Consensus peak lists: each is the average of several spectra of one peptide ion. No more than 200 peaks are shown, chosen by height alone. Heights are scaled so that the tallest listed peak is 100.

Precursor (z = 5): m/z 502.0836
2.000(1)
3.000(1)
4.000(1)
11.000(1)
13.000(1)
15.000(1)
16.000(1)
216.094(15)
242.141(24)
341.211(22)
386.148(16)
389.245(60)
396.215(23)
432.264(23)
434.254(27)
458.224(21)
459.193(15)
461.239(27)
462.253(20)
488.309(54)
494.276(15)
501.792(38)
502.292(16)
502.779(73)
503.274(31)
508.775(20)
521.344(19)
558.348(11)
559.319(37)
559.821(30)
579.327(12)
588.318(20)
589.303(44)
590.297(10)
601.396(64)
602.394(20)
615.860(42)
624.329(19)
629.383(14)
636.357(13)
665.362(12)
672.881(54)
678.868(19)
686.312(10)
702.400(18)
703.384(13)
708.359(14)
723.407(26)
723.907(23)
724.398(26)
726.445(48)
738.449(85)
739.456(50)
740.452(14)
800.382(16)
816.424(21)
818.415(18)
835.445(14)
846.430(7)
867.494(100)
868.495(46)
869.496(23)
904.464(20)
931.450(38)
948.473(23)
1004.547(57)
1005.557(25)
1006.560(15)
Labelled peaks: y3 (389.245), y4 (488.309), y5 (601.396), y6 (738.449), y7 (867.494), y7++ (434.254), y8 (1004.547), y9++ (559.319), y10++ (615.860), y11++ (672.881), y12++ (723.407), b3 (341.211), b8 (948.473), b15+++ (590.297), b4-NH3 (461.239), b5-H2O (588.318), b5-NH3 (589.303), b7-H2O (816.424), b8-NH3 (931.450), internal TN (216.094), y9++ M+1 (559.821), y5 M+1 (602.394), y12++ M+1 (723.907), y12++ M+2 (724.398), y6 M+1 (739.456), y6 M+2 (740.452), y7 M+1 (868.495), y7 M+2 (869.496), y8 M+1 (1005.557), y8 M+2 (1006.560)
Proposed sequence: QVIHQLDNLTNLLHEHLVLTR
Certainty: 99%
Calculated monoisotopic mass: 2505.3816 Da
Explained intensity: 63%

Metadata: The sample material stems from Zea mays. Frag. method: CID.